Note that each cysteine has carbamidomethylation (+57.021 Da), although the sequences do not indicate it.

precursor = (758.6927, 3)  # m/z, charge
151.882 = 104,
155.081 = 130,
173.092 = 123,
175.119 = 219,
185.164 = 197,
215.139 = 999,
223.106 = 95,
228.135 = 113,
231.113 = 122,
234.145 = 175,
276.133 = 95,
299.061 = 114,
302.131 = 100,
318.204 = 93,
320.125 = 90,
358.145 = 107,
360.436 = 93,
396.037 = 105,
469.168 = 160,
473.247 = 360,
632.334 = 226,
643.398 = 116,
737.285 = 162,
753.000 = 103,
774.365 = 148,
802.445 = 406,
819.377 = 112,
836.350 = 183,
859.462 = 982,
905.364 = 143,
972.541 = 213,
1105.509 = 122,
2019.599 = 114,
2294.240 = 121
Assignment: SHEDPGNVSYSEIGGLSEQIR [90%]
Formula: C95H148N28O37
Theoretical neutral mass: 2273.0560 Da
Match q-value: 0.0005
Protein match: 26S proteasome regulatory subunit 10B (PSMC6, P62333)
Termini: one end was not made by the enzyme
Peak annotations:
151.882 = 104 "unassigned",
155.081 = 130 "unassigned",
173.092 = 123 "unassigned",
175.119 = 219 "y1",
185.164 = 197 "unassigned",
215.139 = 999 "unassigned",
223.106 = 95 "unassigned",
228.135 = 113 "int. IGG",
231.113 = 122 "unassigned",
234.145 = 175 "unassigned",
276.133 = 95 "unassigned",
299.061 = 114 "unassigned",
302.131 = 100 "unassigned",
318.204 = 93 "unassigned",
320.125 = 90 "unassigned",
358.145 = 107 "unassigned",
360.436 = 93 "unassigned",
396.037 = 105 "unassigned",
469.168 = 160 "b4",
473.247 = 360 "unassigned",
632.334 = 226 "y5",
643.398 = 116 "unassigned",
737.285 = 162 "b7",
753.000 = 103 "unassigned",
774.365 = 148 "unassigned",
802.445 = 406 "y7",
819.377 = 112 "unassigned",
836.350 = 183 "b8",
859.462 = 982 "y8",
905.364 = 143 "b9-18",
972.541 = 213 "y9",
1105.509 = 122 "unassigned",
2019.599 = 114 "unassigned",
2294.240 = 121 "unassigned"

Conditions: Sample source (organism): Homo sapiens. The study builds a proteome atlas of 18 human organs and 8 abundant blood cell types to infer which organs and cells contribute proteins to blood plasma, and applies organ-enriched protein panels to plasma from patient cohorts such as sepsis, pancreatitis and myocardial injury. These runs are gel-slice fractions of an erythrocyte lysate from a healthy donor. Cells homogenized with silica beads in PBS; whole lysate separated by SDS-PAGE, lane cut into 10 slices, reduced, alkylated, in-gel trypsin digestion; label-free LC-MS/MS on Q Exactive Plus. Protease: trypsin. The fragmentation method was HCD.